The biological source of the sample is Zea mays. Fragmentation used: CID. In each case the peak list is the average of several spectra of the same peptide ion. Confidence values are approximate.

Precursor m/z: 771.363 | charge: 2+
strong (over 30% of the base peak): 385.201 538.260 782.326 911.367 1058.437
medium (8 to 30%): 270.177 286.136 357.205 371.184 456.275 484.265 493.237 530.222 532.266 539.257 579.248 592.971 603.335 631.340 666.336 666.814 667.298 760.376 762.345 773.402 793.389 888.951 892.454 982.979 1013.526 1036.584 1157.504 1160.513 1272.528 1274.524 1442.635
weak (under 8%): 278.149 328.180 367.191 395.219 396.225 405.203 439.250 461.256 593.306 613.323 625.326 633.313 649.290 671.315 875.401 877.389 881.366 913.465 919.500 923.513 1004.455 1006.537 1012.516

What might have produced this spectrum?
  VGLDVFEDEPYMK, firm

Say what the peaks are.
| m/z | ion |
|---|---|
| 278.149 | y2 +MK |
| 538.260 | y4 +PY |
| 667.298 | y5 +E |
| 782.326 | y6 +D |
| 911.367 | y7 +E |
| 1058.437 | y8 +F |
| 1157.504 | y9 +V |
| 579.248 | y9(2+) |
| 1272.528 | y10 +D |
| 1442.635 | y12 +GL |
| 270.177 | b3 +VGL |
| 385.201 | b4 +D |
| 484.265 | b5 +V |
| 631.340 | b6 +F |
| 760.376 | b7 +E |
| 875.401 | b8 +D |
| 1004.455 | b9 +E |
| 649.290 | y5-H2O |
| 367.191 | b4-H2O |
| 613.323 | b6-H2O |
| 357.205 | a4 |
| 456.275 | a5 |
| 603.335 | a6 |
| 762.345 | parent-H2O(2+) |
| 286.136 | GLD internal |
| 328.180 | LDV internal |
| 539.257 | y4 M+1 |

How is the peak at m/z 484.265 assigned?
The ion at m/z 484.265 is b5, corresponding to the first 5 residues (VGLDV), charge 1+.

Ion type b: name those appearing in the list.
b3, b4, b5, b6, b7, b8 and b9.

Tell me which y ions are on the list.
y2, y4, y5, y6, y7, y8, y9, y10 and y12.